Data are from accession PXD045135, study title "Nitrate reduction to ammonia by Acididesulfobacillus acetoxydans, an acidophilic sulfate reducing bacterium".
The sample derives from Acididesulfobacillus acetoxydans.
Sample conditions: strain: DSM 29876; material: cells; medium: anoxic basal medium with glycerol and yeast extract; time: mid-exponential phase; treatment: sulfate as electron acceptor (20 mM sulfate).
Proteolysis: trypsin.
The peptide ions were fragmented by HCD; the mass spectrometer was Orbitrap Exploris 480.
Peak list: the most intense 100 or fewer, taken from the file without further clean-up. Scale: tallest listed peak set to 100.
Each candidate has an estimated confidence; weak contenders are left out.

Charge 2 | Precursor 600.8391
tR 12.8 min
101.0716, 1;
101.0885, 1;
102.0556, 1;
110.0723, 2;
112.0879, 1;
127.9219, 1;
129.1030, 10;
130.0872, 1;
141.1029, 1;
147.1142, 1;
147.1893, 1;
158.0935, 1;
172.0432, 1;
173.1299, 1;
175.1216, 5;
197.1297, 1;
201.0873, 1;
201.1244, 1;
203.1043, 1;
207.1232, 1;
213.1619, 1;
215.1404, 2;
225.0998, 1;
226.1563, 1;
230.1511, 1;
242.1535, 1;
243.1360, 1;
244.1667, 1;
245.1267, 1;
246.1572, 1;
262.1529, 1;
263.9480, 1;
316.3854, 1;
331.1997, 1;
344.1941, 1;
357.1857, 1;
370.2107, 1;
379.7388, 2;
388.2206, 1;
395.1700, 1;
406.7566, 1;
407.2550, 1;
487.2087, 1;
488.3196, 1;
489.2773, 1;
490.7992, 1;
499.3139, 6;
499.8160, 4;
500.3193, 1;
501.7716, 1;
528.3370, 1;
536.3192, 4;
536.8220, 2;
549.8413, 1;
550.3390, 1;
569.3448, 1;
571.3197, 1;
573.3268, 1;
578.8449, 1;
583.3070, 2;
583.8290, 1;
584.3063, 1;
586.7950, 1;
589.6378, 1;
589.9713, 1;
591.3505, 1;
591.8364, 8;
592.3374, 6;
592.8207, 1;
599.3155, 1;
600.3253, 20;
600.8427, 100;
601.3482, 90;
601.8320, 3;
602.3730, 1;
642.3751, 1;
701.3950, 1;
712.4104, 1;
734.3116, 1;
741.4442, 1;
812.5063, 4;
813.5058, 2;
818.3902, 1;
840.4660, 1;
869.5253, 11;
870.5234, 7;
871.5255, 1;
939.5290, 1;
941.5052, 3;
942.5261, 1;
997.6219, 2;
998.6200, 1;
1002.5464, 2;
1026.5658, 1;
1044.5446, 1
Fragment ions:
175.1216: y1
262.1529: y2
489.2773: y4
379.7388: y6++
536.3192: y9++
243.1360: b2
712.4104: b6
840.4660: b7
939.5290: b8
1026.5658: b9
158.0935: y1-NH3
245.1267: y2-NH3
344.1941: y3-NH3
741.4442: y6-NH3
941.5052: y8-NH3
102.0556: a1
215.1404: a2
591.8364: precursor-H2O++
600.8427: precursor++
101.0716: immonium Q
112.0879: immonium R-NH3
536.8220: y9++ M+1
592.3374: precursor-H2O++ M+1
601.3482: precursor++ M+1
Assignment: ELAERLQVSR (99%)
PTMs: none
Monoisotopic mass: 1199.6622 Da
Share of listed intensity explained: 66%
Taxon: Acididesulfobacillus acetoxydans
Stretches of unproven order: A3-E4, R5-L6
Likely interfering peptide: TTKGPQVLLSR (2+, m/z 600.36): b2 203.1043, b3 331.1997, b4 388.2206, y4 488.3196, y7 812.5063, y8 869.5253, y9 997.6219